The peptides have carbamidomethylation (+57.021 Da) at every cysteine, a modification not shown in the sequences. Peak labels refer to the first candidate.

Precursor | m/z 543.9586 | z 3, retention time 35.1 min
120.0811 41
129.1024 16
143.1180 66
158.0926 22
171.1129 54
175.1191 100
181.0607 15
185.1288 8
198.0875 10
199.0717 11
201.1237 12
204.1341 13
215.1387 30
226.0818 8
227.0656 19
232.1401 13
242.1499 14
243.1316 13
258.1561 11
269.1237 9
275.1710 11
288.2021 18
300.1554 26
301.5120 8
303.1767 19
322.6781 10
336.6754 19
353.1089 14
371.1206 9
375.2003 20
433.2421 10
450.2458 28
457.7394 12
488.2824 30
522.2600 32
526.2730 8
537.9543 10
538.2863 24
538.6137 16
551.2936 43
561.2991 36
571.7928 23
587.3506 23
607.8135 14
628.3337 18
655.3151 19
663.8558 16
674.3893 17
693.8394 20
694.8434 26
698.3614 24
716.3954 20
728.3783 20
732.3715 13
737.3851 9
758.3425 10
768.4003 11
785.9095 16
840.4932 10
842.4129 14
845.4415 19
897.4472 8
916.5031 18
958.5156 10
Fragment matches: y1 175.1191 | y3 375.2003 | y4 488.2824 | y5 587.3506 | y6 716.3954 | y7 845.4415 | y8 958.5156 | y12++ 737.3851 | b2 258.1561 | b5++ 336.6754 | b7++ 457.7394 | b8++ 522.2600 | b9++ 571.7928 | b10++ 628.3337 | b11++ 663.8558 | b12++ 728.3783 | y1-NH3 158.0926 | b4-NH3 526.2730 | b5-NH3 655.3151 | b6-NH3 768.4003 | b7-NH3 897.4472 | parent-H2O+++ 537.9543 | parent-NH3+++ 538.2863
Proposed peptide: RTREELEEVLAER, almost certain
Calculated monoisotopic mass: 1628.8482 Da
Explained intensity: 38%
Backbone bonds with an ion: 10 of 12
Protein: RNA polymerase-binding protein RbpA (rbpA, A0ABY6I4U8)
Organism: Streptomyces peucetius

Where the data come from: This one is from Streptomyces peucetius subsp. caesius. The protease here was trypsin. Acquisition details: instrument Q Exactive HF, fragmentation HCD.